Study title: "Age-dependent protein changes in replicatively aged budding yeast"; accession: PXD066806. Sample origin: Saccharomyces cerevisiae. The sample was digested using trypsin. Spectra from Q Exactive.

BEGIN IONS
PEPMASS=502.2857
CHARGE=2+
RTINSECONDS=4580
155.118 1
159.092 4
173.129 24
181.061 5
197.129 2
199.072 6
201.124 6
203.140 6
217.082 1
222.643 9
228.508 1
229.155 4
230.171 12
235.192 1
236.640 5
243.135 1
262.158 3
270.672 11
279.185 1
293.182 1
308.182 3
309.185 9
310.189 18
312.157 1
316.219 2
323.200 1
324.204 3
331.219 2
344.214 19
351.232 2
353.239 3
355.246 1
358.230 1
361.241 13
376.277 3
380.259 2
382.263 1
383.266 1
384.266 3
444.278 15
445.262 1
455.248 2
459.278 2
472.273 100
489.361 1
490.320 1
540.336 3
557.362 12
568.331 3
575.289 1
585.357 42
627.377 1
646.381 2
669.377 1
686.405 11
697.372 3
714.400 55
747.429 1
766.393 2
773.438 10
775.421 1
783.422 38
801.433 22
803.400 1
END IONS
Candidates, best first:
* (+229.16)-NQLESIA	highly likely
Modifications: a TMT 6/10/11-plex tag on the N-terminus
Molecular formula: C40[13C]4H75N10[15N]O15
Precursor error: +2.0 ppm
Intensity explained: 74%
Bond coverage: 5 of 6
Specificity: one end was not made by the enzyme
Matched peaks: int SI-CO (173.129); int ES-H2O (199.072); int SI (201.124); y2 (203.140); int ES (217.082); cleaved tag (230.171); int LE (243.135); a1 (316.219); b1 (344.214); a2 (444.278); b2-NH3 (455.248); b2 (472.273); a3 (557.362); b3-NH3 (568.331); b3 (585.357); a4 (686.405); b4-NH3 (697.372); b4 (714.400); a5 (773.438); b5-H2O (783.422); b5 (801.433)